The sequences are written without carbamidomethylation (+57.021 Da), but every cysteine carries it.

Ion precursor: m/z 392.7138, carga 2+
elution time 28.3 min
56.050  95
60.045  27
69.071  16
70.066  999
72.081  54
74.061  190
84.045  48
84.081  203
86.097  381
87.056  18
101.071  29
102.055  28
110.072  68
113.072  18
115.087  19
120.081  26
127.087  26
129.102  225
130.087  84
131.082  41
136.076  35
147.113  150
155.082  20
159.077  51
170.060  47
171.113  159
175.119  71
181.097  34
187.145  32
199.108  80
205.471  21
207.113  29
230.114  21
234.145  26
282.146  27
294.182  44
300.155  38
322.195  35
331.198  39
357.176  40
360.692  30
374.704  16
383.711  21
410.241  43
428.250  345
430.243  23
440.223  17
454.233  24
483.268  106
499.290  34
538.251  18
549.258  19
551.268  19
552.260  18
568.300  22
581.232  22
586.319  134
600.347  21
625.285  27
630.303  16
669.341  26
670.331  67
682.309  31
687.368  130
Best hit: PTSAPPSK (prob. 0.99)
Mods: none
Elemental formula: C34H57N9O12
Calculated mass: 783.4127 Da
Precursor error: +0.5 ppm
Explained intensity: 64%
Protein's organism: Homo sapiens
Residues the ladder does not order: none
Matched peaks: 70.07 -> imm. P, 428.25 -> y4, 129.10 -> y1-18, 84.08 -> imm. K-17, 74.06 -> imm. T, 171.11 -> a2, 147.11 -> y1, 586.32 -> y6, 687.37 -> y7, 130.09 -> y1-17, 199.11 -> b2, 159.08 -> int. SA, 410.24 -> y4-18, 131.08 -> int. SA-28, 357.18 -> b4, 331.20 -> y3, 181.10 -> b2-18, 499.29 -> y5, 60.05 -> imm. S, 282.15 -> int. PPS, 234.15 -> y2, 454.23 -> b5, 383.71 -> precursor-18^2

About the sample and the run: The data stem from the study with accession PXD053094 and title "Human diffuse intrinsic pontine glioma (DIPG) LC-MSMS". Sample source (organism): Homo sapiens. Conditions of this sample: material: anti-Flag immunoprecipitate from whole-cell lysate; extract: Flag affinity pull-down, SDS-PAGE gel bands. Digestion of the proteins employed trypsin. Instrument and fragmentation method: Q Exactive HF, HCD.